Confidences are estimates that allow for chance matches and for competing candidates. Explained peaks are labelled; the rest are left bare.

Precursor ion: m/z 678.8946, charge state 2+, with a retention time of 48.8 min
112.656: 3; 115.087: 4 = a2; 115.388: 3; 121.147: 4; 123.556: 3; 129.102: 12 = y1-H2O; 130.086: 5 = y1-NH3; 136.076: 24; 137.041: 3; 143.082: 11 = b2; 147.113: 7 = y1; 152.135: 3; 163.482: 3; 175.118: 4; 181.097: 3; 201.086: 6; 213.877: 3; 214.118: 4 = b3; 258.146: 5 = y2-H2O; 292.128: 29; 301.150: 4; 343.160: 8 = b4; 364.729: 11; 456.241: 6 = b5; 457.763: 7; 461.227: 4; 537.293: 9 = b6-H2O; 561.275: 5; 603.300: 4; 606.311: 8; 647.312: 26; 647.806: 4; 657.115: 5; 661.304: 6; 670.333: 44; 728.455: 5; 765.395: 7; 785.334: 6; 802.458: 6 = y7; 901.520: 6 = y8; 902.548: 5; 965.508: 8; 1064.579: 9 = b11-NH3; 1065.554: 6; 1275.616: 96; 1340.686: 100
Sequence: AAAEIVKVEVAEK
ID confidence: 90%
Not ruled out: none in contention
PTMs: none; Chemical formula: C60H105N15O20; From protein: Male fertility factor kl3 (kl-3, A8Y5B7); Taxon: Drosophila melanogaster; Observed mass: 1355.775 Da

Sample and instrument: The material is from Drosophila melanogaster. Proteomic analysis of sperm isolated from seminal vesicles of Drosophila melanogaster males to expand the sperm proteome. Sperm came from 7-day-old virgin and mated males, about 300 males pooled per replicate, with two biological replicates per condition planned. Sample details: strain: w1118; material: sperm from seminal vesicles; time: 7 days old; medium: cornmeal medium. The peptides result from digestion with trypsin. For these measurements the instrument was Q Exactive.